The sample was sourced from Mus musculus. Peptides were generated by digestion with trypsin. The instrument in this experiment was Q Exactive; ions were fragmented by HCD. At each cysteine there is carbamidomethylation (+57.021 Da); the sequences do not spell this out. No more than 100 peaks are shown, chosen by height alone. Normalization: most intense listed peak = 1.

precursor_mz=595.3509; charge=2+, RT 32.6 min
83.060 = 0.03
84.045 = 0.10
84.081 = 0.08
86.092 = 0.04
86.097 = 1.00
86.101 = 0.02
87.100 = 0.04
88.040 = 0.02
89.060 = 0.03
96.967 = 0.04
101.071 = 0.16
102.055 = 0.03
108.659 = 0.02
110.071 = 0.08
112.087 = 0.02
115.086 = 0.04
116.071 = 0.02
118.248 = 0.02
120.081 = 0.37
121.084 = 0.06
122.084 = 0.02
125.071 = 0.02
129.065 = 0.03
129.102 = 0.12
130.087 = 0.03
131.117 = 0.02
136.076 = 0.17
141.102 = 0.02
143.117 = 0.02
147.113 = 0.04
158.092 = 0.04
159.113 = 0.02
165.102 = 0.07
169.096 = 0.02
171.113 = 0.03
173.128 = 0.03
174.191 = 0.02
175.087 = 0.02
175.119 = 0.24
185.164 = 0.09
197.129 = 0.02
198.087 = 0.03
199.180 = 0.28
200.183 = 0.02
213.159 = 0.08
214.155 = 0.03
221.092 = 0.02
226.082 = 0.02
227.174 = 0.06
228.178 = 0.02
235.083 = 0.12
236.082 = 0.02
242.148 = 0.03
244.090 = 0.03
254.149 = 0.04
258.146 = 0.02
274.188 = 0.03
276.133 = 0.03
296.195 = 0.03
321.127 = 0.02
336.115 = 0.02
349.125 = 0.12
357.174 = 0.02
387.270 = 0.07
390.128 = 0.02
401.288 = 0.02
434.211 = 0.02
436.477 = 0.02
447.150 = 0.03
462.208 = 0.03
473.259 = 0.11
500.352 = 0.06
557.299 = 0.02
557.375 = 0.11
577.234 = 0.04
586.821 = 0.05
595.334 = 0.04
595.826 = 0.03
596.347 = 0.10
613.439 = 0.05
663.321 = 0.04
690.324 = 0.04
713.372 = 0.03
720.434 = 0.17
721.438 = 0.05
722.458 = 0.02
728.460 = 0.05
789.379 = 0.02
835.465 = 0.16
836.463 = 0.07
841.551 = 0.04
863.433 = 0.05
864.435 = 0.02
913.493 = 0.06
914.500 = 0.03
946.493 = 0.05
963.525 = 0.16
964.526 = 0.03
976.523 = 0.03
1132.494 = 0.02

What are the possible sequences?
LLQDYGLIVR
Confidence: 0.99

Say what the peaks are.
175.119 y1, 274.188 y2, 387.270 y3, 500.352 y4, 557.375 y5, 720.434 y6, 835.465 y7, 963.525 y8, 227.174 b2, 158.092 y1-NH3, 946.493 y8-NH3, 473.259 y8-H2O(2+), 199.180 a2, 143.117 internal-GL-CO, 171.113 internal-GL, 185.164 internal-IV-CO, 213.159 internal-IV, 214.155 internal-LQ-CO, 221.092 internal-YG, 242.148 internal-LQ, 244.090 internal-QD, 357.174 internal-LQD, 84.045 Imm-Q-NH3, 86.097 Imm-L/I, 88.040 Imm-D, 101.071 Imm-Q, 112.087 Imm-R-NH3, 136.076 Imm-Y, 87.100 Imm-L/I+i, 200.183 a2+i, 228.178 b2+i, 721.438 y6+i, 836.463 y7+i, 964.526 y8+i

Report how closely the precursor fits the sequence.
The error is +0.5 ppm relative to the theoretical m/z of 595.3506.